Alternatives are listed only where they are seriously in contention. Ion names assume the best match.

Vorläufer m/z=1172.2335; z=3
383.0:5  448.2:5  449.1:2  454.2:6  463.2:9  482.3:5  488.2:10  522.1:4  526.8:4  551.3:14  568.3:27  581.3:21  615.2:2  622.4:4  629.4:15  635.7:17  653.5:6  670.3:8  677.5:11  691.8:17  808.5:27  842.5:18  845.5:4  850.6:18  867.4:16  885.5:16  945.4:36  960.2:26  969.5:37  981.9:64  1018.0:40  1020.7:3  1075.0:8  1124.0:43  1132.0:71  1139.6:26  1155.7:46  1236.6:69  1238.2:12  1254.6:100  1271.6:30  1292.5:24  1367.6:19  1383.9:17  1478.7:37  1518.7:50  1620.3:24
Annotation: y5 581.3, y9 969.5, y12 1254.6, y13 1367.6, b5 454.2, b6 568.3, b9 867.4, b21²⁺ 1075.0, b30²⁺ 1518.7, y4-NH3 463.2, y11-H2O 1139.6, y12-H2O 1236.6, b6-NH3 551.3, b17-H2O²⁺ 850.6
Possible peptides:
1) VSPLGNPAMPMPVPMPTLAM(+15.99)VLPGMEGMATAMMK, tentative
2) VSPLGNPAMPMPVPM(+15.99)PTLAMVLPGMEGMATAMMK, speculative
3) VSPLGNPAMPM(+15.99)PVPMPTLAMVLPGMEGMATAMMK, speculative

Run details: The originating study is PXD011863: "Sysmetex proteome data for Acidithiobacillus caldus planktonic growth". The sample was obtained from Acidithiobacillus caldus. Part of a biomining project studying planktonic and mineral-attached (biofilm) cells of acidophilic bacteria during chalcopyrite bioleaching, alone or in combinations and inoculation orders. This dataset holds proteomes of planktonic Acidithiobacillus caldus cells. Conditions of this sample: material: planktonic cells. The sample was digested using trypsin. MS used: LTQ Orbitrap Elite. MS2 resolution: low (0.5 m/z tolerance).